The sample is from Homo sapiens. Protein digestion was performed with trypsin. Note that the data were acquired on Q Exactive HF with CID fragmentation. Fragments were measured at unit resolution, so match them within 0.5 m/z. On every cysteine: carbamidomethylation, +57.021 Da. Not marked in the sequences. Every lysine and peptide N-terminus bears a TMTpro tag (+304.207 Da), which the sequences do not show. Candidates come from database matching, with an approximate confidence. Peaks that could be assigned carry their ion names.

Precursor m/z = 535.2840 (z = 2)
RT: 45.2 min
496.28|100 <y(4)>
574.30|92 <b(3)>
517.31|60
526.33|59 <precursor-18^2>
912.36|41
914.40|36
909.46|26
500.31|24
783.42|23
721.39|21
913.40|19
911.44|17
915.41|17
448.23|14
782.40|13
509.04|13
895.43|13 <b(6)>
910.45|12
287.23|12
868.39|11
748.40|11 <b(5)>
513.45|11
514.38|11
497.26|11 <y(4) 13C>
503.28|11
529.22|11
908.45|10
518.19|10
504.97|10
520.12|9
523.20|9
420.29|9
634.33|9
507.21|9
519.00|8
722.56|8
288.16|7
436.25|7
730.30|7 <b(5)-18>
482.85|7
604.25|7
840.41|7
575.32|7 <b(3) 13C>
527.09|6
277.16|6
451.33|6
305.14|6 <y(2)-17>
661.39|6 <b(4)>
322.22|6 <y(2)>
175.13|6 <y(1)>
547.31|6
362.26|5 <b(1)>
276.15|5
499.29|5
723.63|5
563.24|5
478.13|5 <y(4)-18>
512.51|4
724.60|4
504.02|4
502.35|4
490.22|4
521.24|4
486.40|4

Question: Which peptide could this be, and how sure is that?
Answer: GPDSSFR (confidence 0.90)

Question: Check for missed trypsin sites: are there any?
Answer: No.

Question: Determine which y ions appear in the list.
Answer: y1, y2 and y4.

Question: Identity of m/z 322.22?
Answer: m/z 322.22 is labelled y(2), which refers to the last 2 residues (FR), charge 1+.

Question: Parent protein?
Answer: Fibronectin type-III domain-containing protein 3A (FNDC3A, Q9Y2H6), residues 1098 to 1104.